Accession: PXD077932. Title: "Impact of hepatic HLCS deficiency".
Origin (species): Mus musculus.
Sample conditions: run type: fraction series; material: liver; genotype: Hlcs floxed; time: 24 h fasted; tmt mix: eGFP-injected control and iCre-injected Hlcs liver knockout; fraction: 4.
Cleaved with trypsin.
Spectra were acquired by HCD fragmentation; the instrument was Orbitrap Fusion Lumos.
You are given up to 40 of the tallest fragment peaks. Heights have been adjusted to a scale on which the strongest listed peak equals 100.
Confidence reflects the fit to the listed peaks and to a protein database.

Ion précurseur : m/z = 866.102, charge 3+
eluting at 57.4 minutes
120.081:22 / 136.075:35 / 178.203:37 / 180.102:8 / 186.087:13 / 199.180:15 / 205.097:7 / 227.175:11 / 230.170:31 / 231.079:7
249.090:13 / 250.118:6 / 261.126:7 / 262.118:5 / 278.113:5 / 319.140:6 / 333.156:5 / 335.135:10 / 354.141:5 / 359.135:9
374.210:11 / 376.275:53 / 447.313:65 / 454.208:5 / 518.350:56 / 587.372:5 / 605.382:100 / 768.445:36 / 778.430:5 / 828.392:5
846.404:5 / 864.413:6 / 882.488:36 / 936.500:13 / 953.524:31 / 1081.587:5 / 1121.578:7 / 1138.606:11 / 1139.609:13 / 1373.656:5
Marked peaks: y1 at 376.275; y2 at 447.313; y3 at 518.350; y4 at 605.382; y5 at 768.445; y6 at 882.488; y7 at 953.524; y8 at 1081.587; y9 at 1138.606; b2 at 227.175; b3 at 374.210; b9 at 864.413; y4-H2O at 587.372; y7-NH3 at 936.500; y9-NH3 at 1121.578; b9-H2O at 846.404; a2 at 199.180; internal GQ at 186.087; internal FG at 205.097; internal M(+15.99)T-H2O at 231.079; internal M(+15.99)T at 249.090; internal NY-CO at 250.118; internal LM(+15.99) at 261.126; internal NF at 262.118; internal NY at 278.113; internal GNF at 319.140; internal FGQ at 333.156; internal YGN at 335.135; F immonium at 120.081; Y immonium at 136.075; whole tag at 230.170; y9+i at 1139.609
Call: ILM(+15.99)TSSASGIYGNFGQANYSAAK(+229.16)
Estimated confidence: very high
Chemical formula: C111[13C]4H179N28[15N]O37S | Theoretical neutral mass: 2595.2842 Da | Matched intensity: 89% | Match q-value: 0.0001 | From protein: Peroxisomal multifunctional enzyme type 2 (Hsd17b4, P51660) | Position in protein: 146-168 | Precursor neutral mass: 2595.284 Da